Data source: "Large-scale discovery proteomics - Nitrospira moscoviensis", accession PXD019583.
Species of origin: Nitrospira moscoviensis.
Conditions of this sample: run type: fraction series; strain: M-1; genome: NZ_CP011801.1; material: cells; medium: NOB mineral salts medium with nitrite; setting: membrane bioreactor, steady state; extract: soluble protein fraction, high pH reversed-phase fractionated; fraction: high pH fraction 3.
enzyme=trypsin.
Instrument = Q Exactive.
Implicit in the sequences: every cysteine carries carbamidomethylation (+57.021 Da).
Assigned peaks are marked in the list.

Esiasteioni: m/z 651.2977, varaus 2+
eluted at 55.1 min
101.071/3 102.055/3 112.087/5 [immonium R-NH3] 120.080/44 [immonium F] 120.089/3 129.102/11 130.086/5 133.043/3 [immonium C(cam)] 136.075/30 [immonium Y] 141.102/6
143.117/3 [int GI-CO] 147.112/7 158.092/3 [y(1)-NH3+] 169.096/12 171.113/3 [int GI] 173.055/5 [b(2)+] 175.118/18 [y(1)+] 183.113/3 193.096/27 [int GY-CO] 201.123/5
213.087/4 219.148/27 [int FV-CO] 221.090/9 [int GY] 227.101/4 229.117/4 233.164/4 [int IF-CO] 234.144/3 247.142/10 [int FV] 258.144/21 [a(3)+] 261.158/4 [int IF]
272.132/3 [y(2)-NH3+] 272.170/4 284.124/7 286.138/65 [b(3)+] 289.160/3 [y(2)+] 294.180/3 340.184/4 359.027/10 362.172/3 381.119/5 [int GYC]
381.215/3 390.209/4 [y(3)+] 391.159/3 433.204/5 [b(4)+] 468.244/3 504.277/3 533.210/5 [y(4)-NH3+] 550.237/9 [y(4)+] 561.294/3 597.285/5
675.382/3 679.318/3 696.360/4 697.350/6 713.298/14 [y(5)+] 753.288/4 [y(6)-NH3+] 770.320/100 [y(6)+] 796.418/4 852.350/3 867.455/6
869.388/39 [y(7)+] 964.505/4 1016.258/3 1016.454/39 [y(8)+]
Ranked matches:
- DGIFVGYCTNR (99%)
Molecular formula: C56H84N16O18S | Mass error: -4.7 ppm | Matched intensity: 76% | Cleavages seen: 9 of 10 | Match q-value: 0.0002 | From protein: TldD/PmbA family protein (NITMOv2_4831, A0A0K2GK14) | Residues: 323-333 | Precursor neutral mass: 1300.581 Da | Residues the ladder does not order: D1-G2